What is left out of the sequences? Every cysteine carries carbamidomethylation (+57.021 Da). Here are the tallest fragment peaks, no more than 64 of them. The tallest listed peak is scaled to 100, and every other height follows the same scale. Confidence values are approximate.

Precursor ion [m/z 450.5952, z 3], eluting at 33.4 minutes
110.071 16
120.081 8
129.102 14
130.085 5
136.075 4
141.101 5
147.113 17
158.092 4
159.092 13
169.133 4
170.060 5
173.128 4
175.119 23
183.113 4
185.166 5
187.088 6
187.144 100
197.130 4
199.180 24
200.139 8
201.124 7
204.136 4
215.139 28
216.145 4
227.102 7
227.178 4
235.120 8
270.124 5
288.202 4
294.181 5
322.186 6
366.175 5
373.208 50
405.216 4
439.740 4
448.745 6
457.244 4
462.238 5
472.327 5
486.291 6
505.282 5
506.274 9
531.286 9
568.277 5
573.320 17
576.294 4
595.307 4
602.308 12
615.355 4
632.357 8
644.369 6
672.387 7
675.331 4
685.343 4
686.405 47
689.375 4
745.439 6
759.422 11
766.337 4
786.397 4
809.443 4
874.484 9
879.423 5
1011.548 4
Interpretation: KLPHELCALIR (prob. 90%)
Modifications: only the fixed ones
Chemical formula: C60H104N18O15S
Precursor error: -0.9 ppm
Matched intensity: 15%
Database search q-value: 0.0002
Species: Bos taurus
Measured neutral mass: 1348.764 Da
What each peak is:
- y1, 175.12
- imm. H, 110.07
- y7, 874.48
- y8++, 506.27
- y5, 632.36
- y6, 745.44
- y4, 472.33
- b7++, 439.74
- y2, 288.20
- y8, 1011.55
- y1-NH3, 158.09

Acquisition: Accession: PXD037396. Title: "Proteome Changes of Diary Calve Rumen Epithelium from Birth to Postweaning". The sample was prepared from Bos taurus. Recorded for this sample: strain: Holstein; material: rumen epithelium. Digest: trypsin. Mass spectrometer: Q Exactive HF. Fragmentation method: HCD.